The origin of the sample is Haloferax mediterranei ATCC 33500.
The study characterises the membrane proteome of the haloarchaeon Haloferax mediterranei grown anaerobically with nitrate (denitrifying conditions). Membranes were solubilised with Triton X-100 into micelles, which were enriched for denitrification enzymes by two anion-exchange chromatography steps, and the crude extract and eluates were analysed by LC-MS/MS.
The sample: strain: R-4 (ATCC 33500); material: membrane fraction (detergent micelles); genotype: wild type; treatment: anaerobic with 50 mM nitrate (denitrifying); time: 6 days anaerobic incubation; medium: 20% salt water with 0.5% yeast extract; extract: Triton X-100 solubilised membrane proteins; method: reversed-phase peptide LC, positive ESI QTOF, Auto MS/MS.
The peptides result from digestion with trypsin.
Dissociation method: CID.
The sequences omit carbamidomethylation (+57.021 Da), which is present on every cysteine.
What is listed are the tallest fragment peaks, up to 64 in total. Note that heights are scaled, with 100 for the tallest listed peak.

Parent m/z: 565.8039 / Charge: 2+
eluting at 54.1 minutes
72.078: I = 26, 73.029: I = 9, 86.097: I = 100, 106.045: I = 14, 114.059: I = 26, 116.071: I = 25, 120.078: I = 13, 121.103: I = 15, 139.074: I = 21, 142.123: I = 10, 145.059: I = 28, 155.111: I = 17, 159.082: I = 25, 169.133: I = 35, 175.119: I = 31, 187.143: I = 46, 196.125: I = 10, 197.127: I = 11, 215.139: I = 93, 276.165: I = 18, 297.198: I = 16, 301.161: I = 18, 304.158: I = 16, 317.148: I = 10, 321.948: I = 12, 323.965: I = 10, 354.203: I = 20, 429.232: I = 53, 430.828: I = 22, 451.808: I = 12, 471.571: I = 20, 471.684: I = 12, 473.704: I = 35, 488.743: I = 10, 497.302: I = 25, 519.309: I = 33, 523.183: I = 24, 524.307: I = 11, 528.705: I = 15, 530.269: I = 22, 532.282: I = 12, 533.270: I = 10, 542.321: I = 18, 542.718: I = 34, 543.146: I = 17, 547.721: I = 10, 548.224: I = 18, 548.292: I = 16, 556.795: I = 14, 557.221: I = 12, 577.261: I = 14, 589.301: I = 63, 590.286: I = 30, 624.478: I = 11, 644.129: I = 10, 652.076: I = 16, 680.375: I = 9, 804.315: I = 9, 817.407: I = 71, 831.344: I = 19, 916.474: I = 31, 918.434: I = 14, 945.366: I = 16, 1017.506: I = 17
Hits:
1. LTVDIGVEER, 99%
PTMs: none
Precursor error: -4.1 ppm
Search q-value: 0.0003
From protein: Methionine--tRNA ligase (metG, I3R2P1)
Measured neutral mass: 1129.593 Da
Identified fragments:
| m/z | ion |
|---|---|
| 175.119 | y1 +R |
| 304.158 | y2 +E |
| 532.282 | y4 +VE |
| 589.301 | y5 +G |
| 817.407 | y7 +DI |
| 916.474 | y8 +V |
| 1017.506 | y9 +T |
| 215.139 | b2 +LT |
| 429.232 | b4 +VD |
| 542.321 | b5 +I |
| 197.127 | b2-H2O |
| 524.307 | b5-H2O |
| 187.143 | a2 |
| 556.795 | parent-H2O++ |
| 72.078 | Imm-V |
| 86.097 | Imm-L/I |